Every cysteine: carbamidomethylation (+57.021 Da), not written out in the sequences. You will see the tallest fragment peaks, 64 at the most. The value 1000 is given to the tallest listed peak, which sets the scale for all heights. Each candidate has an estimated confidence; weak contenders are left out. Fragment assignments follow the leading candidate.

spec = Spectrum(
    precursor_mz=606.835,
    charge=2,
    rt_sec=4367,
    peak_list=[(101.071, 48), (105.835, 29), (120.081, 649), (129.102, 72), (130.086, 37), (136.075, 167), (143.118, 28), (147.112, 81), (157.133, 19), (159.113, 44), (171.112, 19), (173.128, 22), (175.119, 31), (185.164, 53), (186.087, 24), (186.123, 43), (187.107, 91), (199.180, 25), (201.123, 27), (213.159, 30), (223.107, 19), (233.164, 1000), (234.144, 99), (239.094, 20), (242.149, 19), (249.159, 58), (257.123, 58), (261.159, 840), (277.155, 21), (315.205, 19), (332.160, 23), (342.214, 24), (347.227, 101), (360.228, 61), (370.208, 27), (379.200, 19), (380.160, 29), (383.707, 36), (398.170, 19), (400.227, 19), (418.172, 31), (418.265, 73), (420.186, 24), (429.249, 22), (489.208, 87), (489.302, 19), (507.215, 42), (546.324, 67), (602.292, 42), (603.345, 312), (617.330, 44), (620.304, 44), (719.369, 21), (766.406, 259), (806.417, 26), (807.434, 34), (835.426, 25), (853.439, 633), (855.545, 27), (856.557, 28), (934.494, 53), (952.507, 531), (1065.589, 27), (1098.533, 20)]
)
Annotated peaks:
y1 147.11
y2 234.14
y3 347.23
y4 418.27
y5 489.30
y6 546.32
y7 603.35
y8 766.41
y8^2 383.71
y9 853.44
y10 952.51
y11 1065.59
b2 261.16
b3 360.23
y1-H2O 129.10
y1-NH3 130.09
y9-H2O 835.43
y10-H2O 934.49
b3-H2O 342.21
b4-H2O 429.25
a2 233.16
internal-VS-CO 159.11
internal-LS-CO 173.13
internal-LV-CO 185.16
internal-GGA 186.09
internal-VS 187.11
internal-LS 201.12
internal-LV 213.16
internal-GGAA 257.12
immonium F 120.08
immonium Y 136.08
Sequence: FLVSYGGAALSK
Probability: 0.99
Could also be: none found
Modified residues: none
Chemical formula: C57H89N13O16
Calculated mass: 1211.6550 Da
Intensity explained: 85%
Bond coverage: 11 of 11
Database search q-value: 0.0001

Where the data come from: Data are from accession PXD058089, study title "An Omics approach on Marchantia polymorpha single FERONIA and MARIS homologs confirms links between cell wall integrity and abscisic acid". The sample was taken from Marchantia polymorpha. Sample details: run type: fraction series; material: thallus with rhizoids; pooled conditions: Tak-1, Tak-2, Mpfer-1, Mpmri-1; extract: strong cation exchange fractionation; fraction: SCX fraction 5. Enzyme used for proteolysis: trypsin. Precursors were fragmented using HCD; instrument: Q Exactive Plus.